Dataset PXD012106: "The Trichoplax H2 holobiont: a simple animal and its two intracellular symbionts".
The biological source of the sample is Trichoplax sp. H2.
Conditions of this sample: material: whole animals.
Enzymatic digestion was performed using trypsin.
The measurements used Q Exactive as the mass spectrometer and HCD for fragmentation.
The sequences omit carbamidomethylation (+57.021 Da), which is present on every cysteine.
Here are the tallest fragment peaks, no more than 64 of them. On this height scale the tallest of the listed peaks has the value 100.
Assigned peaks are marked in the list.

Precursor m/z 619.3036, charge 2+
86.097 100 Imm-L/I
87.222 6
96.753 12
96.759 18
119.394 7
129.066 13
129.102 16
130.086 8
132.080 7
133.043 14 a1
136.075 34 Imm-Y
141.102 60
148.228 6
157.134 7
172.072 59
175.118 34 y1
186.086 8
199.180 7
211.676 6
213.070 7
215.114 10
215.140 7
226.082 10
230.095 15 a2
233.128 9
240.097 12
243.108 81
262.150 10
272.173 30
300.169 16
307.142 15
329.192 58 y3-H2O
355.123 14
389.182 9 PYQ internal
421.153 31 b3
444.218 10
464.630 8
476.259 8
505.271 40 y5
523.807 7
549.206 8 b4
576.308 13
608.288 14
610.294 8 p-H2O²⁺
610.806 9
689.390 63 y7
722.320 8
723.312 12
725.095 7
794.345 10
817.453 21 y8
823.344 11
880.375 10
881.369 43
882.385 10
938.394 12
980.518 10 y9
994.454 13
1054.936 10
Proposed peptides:
1) CPYQAIGTATR | near certain
Modifications: only the fixed ones | Calculated monoisotopic mass: 1236.5921 Da | Error: +0.4 ppm | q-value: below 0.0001 | Neutral mass: 1236.593 Da